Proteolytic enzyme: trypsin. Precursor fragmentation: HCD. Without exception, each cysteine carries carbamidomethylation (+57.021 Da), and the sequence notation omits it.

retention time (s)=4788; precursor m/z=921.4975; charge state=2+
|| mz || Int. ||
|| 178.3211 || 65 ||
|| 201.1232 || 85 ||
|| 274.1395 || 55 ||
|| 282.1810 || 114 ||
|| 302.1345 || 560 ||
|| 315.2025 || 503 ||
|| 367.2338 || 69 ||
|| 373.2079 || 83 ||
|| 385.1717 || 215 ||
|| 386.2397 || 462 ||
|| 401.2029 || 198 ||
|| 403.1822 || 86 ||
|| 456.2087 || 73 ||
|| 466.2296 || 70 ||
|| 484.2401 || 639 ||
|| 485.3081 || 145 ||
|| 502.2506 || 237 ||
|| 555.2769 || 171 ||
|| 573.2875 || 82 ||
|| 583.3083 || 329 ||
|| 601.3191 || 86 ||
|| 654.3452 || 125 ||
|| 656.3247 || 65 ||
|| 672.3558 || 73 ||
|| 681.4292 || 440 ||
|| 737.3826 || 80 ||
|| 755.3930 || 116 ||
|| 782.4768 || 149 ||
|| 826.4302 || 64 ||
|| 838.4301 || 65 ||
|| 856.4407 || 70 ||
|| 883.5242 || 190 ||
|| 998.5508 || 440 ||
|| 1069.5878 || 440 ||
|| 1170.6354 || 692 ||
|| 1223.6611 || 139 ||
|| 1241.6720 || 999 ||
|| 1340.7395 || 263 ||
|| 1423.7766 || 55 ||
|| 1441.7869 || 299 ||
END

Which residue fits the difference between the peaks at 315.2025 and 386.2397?
The separation is 71.0372, consistent with alanine (A) at residue mass 71.0371.

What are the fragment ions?
315.2025: y3 | 386.2397: y4 | 485.3081: y5 | 681.4292: y7 | 782.4768: y8 | 883.5242: y9 | 998.5508: y10 | 1069.5878: y11 | 1170.6354: y12 | 1241.6720: y13 | 1340.7395: y14 | 1441.7869: y15 | 302.1345: b3 | 401.2029: b4 | 502.2506: b5 | 601.3191: b6 | 672.3558: b7 | 201.1232: y2-NH3 | 1223.6611: y13-H2O | 1423.7766: y15-H2O | 484.2401: b5-H2O | 583.3083: b6-H2O | 654.3452: b7-H2O | 755.3930: b8-H2O | 826.4302: b9-H2O | 274.1395: a3 | 373.2079: a4 | 367.2338: internal-PVVA

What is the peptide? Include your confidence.
SDVVTVATADTTPVVAPAK
Match confidence: secure, 99%

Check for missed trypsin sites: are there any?
There are none.

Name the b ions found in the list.
b3, b4, b5, b6 and b7.

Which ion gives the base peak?
The ion at m/z 1241.6720 is y13, corresponding to the last 13 residues (ATADTTPVVAPAK), charge 1+.